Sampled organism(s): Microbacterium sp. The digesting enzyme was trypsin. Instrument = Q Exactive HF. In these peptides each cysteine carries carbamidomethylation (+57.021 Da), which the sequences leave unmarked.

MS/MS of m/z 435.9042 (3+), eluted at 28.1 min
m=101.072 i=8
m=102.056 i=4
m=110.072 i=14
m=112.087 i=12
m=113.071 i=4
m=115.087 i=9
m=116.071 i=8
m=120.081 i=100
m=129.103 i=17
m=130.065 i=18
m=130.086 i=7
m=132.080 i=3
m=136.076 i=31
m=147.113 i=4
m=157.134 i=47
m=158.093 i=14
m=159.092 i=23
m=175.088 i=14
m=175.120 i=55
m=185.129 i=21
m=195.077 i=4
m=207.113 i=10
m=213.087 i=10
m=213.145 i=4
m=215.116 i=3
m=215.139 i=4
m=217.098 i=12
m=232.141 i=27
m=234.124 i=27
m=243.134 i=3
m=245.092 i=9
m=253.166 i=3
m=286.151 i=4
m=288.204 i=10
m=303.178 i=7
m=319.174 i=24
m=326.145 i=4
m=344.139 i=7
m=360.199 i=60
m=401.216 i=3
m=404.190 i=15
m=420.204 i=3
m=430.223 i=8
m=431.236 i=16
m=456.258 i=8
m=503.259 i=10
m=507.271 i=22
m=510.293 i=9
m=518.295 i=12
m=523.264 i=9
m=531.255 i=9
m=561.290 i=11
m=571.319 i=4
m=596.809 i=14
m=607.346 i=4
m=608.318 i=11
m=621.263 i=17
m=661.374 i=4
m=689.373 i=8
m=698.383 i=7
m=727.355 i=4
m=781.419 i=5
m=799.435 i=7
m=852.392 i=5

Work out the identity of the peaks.
y1 175.12, y2 303.18, y3 360.20, y4 507.27, y5 608.32, y7 852.39, y9 2+ 561.29, y10 2+ 596.81, b2 185.13, b6 698.38, b7 799.44, y1-NH3 158.09, y2-NH3 286.15, b7-H2O 781.42, a2 157.13, parent-NH3 3+ 430.22, internal ALRD 456.26, imm Q 101.07, imm E 102.06, imm R-NH3 112.09, imm F 120.08

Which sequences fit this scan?
1. LALRDETFGQR	99%

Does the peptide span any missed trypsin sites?
Yes, 1; the enzyme did not cut after R4.

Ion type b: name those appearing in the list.
b2, b6 and b7.

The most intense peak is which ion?
The signal at m/z 120.081 is annotated imm F: the immonium ion of phenylalanine.